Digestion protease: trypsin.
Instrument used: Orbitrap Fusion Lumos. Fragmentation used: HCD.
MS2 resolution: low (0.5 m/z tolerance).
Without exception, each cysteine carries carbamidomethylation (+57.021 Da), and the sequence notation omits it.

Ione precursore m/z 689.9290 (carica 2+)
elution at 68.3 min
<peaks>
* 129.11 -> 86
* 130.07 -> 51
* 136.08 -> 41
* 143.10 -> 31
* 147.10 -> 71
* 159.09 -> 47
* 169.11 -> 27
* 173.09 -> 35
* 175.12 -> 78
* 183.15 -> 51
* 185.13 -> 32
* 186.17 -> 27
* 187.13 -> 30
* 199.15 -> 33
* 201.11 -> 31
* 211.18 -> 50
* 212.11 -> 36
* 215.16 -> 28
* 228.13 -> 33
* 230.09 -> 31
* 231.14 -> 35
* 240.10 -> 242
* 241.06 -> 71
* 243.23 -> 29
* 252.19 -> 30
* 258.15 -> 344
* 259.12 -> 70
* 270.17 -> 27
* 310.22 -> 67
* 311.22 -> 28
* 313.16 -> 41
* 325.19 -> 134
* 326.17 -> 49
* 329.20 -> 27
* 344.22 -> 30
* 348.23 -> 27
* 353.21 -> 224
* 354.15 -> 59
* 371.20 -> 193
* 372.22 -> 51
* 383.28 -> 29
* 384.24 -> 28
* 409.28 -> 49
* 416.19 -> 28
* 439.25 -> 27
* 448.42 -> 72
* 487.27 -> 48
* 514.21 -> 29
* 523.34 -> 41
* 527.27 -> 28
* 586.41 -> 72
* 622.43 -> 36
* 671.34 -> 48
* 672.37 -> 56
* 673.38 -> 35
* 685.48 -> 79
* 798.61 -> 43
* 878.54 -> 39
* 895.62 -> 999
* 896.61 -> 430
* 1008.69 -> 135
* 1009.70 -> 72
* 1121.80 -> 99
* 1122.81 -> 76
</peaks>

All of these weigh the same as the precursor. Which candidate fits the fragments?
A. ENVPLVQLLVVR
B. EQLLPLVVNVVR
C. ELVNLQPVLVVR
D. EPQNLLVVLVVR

B, peptide EQLLPLVVNVVR. Series b and y, matched ions: 1 for A, 11 for B, 2 for C and 1 for D.

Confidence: confident, 99%
Fragment annotation: 895.62 y8+, 896.61 y8+ M+1, 258.15 b2+, 240.10 b2-H2O+, 353.21 b3-H2O+, 371.20 b3+, 1008.69 y9+, 1121.80 y10+, 685.48 y6+, 175.12 y1+, 1122.81 y10+ M+1, 1009.70 y9+ M+1, 586.41 y5+, 448.42 y8++, 372.22 b3+ M+1, 487.27 y4+, 798.61 y7+, 878.54 y8-NH3+, 230.09 a2+